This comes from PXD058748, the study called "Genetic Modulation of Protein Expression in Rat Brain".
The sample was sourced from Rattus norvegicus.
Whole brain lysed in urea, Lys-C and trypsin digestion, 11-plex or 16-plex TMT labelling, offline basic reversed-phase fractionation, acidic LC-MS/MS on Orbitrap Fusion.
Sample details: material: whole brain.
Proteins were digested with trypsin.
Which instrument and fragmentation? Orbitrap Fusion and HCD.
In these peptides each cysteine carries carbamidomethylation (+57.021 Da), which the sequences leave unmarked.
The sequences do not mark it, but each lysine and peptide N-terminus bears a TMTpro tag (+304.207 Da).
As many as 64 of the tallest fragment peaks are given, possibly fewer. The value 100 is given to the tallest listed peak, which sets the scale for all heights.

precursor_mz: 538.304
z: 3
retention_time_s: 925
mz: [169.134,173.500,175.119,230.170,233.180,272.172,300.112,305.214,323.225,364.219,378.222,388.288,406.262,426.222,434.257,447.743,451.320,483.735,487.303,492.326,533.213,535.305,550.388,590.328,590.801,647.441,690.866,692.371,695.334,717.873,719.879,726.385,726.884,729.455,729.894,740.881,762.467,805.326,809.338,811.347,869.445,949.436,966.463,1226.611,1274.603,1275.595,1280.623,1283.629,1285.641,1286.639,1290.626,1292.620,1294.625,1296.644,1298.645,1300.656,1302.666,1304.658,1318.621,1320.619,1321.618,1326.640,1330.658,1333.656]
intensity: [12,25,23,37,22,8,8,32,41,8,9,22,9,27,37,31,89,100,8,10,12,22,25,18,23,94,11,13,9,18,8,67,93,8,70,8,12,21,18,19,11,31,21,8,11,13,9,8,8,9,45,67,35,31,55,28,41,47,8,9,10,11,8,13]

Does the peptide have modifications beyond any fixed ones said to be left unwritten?
Negative.

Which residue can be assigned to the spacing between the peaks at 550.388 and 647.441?
Measured gap 97.053 versus residue mass 97.053: a match to proline (P).

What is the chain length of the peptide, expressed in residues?
Length: 8 residues.

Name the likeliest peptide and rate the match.
ETCRDPVK
Match probability: 99%

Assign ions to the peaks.
483.735 is b5^2; 647.441 is y3; 451.320 is y1; 434.257 is b1; 305.214 is whole tag; 949.436 is b5-NH3; 426.222 is b4^2; 550.388 is y2; 535.305 is b2; 966.463 is b5; 590.328 is y7^2; 762.467 is y4; 533.213 is internal TCRD; 406.262 is a1; 695.334 is b3